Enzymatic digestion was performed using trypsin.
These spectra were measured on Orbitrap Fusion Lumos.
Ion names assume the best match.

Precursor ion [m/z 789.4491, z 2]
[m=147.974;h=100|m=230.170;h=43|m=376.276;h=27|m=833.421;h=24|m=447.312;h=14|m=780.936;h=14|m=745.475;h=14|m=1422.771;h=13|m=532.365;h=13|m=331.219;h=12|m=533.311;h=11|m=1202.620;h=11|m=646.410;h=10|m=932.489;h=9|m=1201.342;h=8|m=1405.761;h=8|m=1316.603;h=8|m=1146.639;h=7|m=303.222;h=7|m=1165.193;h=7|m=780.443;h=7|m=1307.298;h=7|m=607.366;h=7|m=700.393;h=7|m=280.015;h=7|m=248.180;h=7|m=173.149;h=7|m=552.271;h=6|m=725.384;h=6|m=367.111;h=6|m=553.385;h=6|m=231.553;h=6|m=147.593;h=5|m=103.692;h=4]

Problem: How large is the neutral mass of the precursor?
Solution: With 1.00728 as the proton mass, (m/z − 1.00728) × 2 = 1576.884 Da.

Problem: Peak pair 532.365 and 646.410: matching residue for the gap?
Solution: gap=114.045; residue=asparagine (N); residue mass=114.043

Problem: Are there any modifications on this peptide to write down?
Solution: Yes. Mods: a TMT 6/10/11-plex tag on the N-terminus and a TMT 6/10/11-plex tag on K11.

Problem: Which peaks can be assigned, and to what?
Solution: y1 +K[TMT6plex] at 376.276; y3 +GV at 532.365; y4 +N at 646.410; y5 +V at 745.475; y9 at 1146.639; b1 +[TMT6plex]-T at 331.219; b3 +TT at 533.311; b6 +AND at 833.421; b7 +V at 932.489; b10 +NGV at 1202.620; a1 at 303.222; precursor-18^2+ at 780.443; precursor-17^2+ at 780.936; cleaved tag at 230.170

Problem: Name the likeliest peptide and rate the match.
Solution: [TMT6plex]-TTTANDVNGVK[TMT6plex] (high)

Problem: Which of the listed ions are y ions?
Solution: y1, y3, y4, y5 and y9.

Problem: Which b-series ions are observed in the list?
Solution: b1, b3, b6, b7 and b10.